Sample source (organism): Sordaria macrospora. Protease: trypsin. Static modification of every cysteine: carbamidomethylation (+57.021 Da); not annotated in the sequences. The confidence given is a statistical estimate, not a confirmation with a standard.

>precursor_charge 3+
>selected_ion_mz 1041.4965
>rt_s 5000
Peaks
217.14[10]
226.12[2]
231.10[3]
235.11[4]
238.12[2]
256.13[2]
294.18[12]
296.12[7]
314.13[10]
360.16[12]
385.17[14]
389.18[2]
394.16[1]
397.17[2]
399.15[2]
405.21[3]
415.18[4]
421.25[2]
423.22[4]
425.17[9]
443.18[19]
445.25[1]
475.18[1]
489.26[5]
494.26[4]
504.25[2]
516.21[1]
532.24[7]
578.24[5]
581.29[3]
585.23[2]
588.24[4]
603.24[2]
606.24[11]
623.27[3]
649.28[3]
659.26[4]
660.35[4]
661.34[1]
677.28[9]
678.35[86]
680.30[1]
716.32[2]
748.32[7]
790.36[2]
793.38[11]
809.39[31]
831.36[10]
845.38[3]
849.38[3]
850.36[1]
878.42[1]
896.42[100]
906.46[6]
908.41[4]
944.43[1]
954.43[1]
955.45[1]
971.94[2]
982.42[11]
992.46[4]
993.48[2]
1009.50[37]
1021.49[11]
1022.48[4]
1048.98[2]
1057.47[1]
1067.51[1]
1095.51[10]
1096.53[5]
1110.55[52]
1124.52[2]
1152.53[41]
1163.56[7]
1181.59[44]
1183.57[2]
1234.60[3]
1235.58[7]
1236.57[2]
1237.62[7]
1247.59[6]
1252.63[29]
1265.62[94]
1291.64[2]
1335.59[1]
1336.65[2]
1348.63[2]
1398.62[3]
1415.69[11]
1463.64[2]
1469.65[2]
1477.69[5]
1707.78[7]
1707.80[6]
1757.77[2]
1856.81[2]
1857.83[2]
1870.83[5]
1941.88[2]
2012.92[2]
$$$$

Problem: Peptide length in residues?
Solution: Peptide length = 28 residues.

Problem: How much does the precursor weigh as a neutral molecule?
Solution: Neutral mass: 3121.468 Da; formula: (m/z − 1.00728) × 3.

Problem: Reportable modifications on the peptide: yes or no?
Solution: Modifications to report: none.

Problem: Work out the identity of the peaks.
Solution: y2 +FK 294.18; y3 +E 423.22; y4 +A 494.26; y5 +S 581.29; y6 +P 678.35; y7 +M 809.39; y8 +S 896.42; y9 +I 1009.50; y10 +T 1110.55; y11 +A 1181.59; y12 +A 1252.63; y13 +Y 1415.69; y17 1857.83; b3 +LMD 360.16; b6 +IDQ 716.32; b7 +E 845.38; b8 +H 982.42; b9 +L 1095.51; b10 +G 1152.53; b11 +I 1265.62; b13 +PD 1477.69; b15 +TE 1707.80; b16 +Y 1870.83; b17 +A 1941.88; b18 +A 2012.92; b19++ +T 1057.47; y3-H2O 405.21; y8-H2O 878.42; y9-NH3 992.46; y11-H2O 1163.56; y12-H2O 1234.60; y12-NH3 1235.58; b11-H2O 1247.59; b19-NH3++ 1048.98; a2 217.14; a8 954.43; a9 1067.51; a11 1237.62; TE internal 231.10; YA internal 235.11; PSA-H2O internal 238.12; PSA internal 256.13; PDT-H2O internal 296.12; PDT internal 314.13; PSAE internal 385.17; TEY internal 394.16; HLGI internal 421.25; PDTE internal 443.18; MDID internal 475.18; PSAEF internal 532.24; PDTEY internal 606.24; PDTEYA internal 677.28

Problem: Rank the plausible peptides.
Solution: LMDIDQEHLGIPDTEYAATISMPSAEFK 99%

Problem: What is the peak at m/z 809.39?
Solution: That peak, m/z 809.39, is y7: the last 7 residues (MPSAEFK), charge 1+.

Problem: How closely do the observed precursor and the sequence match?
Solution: theoretical_mz=1041.4947; error=+1.7 ppm.

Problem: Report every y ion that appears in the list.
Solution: y2, y3, y4, y5, y6, y7, y8, y9, y10, y11, y12, y13 and y17.

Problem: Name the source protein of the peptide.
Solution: DNA sliding clamp PCNA (SMACR_04881, A0A8S8ZZH9), residues 118 to 145.